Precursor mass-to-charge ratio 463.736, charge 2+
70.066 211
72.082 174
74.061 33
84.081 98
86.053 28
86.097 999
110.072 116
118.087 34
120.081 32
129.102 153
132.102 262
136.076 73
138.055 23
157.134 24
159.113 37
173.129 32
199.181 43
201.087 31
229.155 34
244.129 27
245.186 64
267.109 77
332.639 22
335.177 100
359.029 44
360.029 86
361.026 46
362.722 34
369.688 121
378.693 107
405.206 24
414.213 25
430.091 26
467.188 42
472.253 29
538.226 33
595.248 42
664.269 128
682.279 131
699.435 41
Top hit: HEAEAGSLL
Est. probability: 0.99
Modifications: none; Calculated mass: 925.4505 Da; Intensity explained: 53%; Cleavages seen: 6 of 8; Taxon: Homo sapiens; Precursor neutral mass: 925.457 Da; Residues the ladder does not order: H1-E2, A3-E4
Labelled peaks:
| m/z | ion |
|---|---|
| 132.102 | y1 +L |
| 245.186 | y2 +L |
| 267.109 | b2 +HE |
| 467.188 | b4 +AE |
| 538.226 | b5 +A |
| 595.248 | b6 +G |
| 682.279 | b7 +S |
| 664.269 | b7-H2O |
| 332.639 | b7-H2O++ |
| 201.087 | internal EA |
| 86.097 | imm. L/I |
| 110.072 | imm. H |

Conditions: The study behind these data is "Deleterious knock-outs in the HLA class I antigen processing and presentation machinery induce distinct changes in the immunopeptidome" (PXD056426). The sample analysed here came from Homo sapiens. Conditions of this sample: strain: HAP1; material: cultured cells; extract: HLA class I immunopeptides (W6/32 immunoprecipitation). The peptides were not produced by a protease digestion step. Setup: Q Exactive HF, HCD.